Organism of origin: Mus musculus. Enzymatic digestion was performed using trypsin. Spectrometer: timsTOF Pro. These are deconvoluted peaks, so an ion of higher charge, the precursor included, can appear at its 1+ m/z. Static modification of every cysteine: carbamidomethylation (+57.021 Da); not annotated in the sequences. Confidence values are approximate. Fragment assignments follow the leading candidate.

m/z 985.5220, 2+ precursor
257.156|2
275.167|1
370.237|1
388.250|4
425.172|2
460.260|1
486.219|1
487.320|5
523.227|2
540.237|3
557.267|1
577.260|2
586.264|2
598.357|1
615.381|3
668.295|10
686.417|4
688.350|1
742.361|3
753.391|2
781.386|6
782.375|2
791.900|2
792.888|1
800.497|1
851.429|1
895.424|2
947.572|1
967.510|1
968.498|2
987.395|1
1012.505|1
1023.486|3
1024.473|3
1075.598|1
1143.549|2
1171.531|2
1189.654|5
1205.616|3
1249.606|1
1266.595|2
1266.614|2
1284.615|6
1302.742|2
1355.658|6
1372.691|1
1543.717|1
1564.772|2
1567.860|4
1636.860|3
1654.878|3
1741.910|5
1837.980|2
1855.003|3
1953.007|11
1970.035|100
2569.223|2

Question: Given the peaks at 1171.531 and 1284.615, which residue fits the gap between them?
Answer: The spacing of 113.084 matches leucine or isoleucine (L/I), whose residue mass is 113.084.

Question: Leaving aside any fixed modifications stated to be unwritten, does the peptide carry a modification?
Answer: No.

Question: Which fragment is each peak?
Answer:
275.167: y2
388.250: y3
487.320: y4
615.381: y5
686.417: y6
1075.598: y9
1189.654: y10
1302.742: y11
1567.860: y13
1654.878: y14
1741.910: y15
1855.003: y16
540.237: b5
668.295: b6
781.386: b7
895.424: b8
1024.473: b9
1171.531: b10
586.264: b10^2
1284.615: b11
1355.658: b12
742.361: b13^2
791.900: b14^2
598.357: y5-NH3
1636.860: y14-H2O
1837.980: y16-NH3
577.260: b10-H2O^2
1266.614: b11-H2O
1564.772: b14-H2O
753.391: a7
1970.035: precursor

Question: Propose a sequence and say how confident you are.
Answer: DLSSHQLNEFLAQVLQK
Confidence: 0.99

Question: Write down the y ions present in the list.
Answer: y2, y3, y4, y5, y6, y9, y10, y11, y13, y14, y15 and y16.

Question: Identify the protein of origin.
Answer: Leukotriene A-4 hydrolase (Lta4h, P24527), residues 494 to 510.

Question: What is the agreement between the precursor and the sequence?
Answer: Theory gives m/z 985.5207; the error is then +1.3 ppm.